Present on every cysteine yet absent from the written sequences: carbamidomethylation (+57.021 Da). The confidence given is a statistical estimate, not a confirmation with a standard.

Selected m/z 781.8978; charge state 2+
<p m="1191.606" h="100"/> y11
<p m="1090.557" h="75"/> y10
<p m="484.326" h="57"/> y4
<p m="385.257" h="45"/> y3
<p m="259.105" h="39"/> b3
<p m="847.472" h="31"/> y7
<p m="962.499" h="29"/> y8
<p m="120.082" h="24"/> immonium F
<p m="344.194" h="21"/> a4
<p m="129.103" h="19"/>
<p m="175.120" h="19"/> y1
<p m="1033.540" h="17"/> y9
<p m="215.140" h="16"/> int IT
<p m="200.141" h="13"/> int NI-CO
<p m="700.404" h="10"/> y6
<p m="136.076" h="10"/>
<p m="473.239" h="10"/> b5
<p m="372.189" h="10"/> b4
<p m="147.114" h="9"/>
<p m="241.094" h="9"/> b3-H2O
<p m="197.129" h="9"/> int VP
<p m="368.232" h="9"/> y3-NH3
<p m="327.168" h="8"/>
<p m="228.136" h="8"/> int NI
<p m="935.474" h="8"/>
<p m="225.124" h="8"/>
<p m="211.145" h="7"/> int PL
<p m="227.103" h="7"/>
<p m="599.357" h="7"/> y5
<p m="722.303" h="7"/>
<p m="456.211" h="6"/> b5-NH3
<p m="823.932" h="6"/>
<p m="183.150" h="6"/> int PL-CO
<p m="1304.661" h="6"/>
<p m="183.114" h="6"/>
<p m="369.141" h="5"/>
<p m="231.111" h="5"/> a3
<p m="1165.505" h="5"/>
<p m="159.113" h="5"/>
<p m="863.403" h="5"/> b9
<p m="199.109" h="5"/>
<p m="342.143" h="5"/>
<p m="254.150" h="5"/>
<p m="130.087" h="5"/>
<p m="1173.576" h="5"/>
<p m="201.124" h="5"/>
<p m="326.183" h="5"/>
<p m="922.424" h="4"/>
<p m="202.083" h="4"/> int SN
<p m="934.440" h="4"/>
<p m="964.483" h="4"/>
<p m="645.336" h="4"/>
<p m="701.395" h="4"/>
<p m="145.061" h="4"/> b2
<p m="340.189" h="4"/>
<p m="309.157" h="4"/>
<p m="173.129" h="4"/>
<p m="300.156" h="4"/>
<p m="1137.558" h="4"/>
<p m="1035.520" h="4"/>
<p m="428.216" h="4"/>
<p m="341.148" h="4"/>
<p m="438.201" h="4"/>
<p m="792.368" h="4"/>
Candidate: GSNITGADFTDVPLR
Conf.: 99%
Lower-ranked matches: none in contention
Elemental formula: C67H107N19O24
Calculated monoisotopic mass: 1561.7736 Da
Error: +4.7 ppm
Explained intensity: 75%
Backbone bonds with an ion: 12 of 14
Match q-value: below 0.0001
Precursor neutral mass: 1561.781 Da

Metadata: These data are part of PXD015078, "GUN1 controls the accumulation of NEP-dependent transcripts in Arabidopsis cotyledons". In terms of species, the sample is from Arabidopsis thaliana. The proteins underwent trypsin digestion. What were the spectra measured on? Q Exactive.